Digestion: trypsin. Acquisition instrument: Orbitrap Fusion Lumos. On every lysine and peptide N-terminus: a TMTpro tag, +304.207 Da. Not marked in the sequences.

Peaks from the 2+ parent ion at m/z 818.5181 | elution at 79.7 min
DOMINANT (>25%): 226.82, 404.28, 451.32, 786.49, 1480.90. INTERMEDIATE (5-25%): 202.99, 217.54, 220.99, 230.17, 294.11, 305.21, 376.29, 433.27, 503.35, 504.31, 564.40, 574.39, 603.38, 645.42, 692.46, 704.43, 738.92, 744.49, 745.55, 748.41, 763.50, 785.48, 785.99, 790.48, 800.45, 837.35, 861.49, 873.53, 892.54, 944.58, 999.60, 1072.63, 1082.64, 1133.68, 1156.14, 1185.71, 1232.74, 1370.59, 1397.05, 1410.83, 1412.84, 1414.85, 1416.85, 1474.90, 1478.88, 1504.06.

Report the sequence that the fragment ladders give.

The precursor has m/z 818.5181 and charge 2+, which gives a neutral mass of 1635.022 Da.

Series: y; read from: C-terminus; start: water plus a proton (19.018):
y1 451.32: +432.30 = K(+304.21)
y2 564.40: +113.08 = L/I
y3 692.46: +128.06 = Q
y4 763.50: +71.04 = A
y5 892.54: +129.04 = E
y ion 1133.68: +241.14 = perhaps L/I + Q (order unknown)
y ion 1232.74: +99.06 = V
Final y -> MH+: 403.29 = V with the terminal +304.21

From the N-terminus, the b series, with one proton (1.007) as its origin:
b1 404.28: +403.27 = V with the terminal +304.21
b2 503.35: +99.07 = V
b3 574.39: +71.04 = A
b4 645.42: +71.03 = A
b5 744.49: +99.07 = V
b6 873.53: +129.04 = E
b7 944.58: +71.05 = A
b8 1072.63: +128.05 = Q
b9 1185.71: +113.08 = L/I
From the end of the b ladder to the whole peptide (MH+, less water): 432.31 = K(+304.21)

This spectrum was matched to VVAAVEAQLK, which has a computed mass of 1635.022 Da. Note that the steps do not separate L from I.

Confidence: 99%
Peaks accounted for: 451.32 -> y1, 564.40 -> y2, 692.46 -> y3, 763.50 -> y4, 892.54 -> y5, 1133.68 -> y8, 1232.74 -> y9, 404.28 -> b1, 503.35 -> b2, 574.39 -> b3, 645.42 -> b4, 744.49 -> b5, 873.53 -> b6, 944.58 -> b7, 1072.63 -> b8, 1185.71 -> b9, 376.29 -> a1, 305.21 -> cleaved tag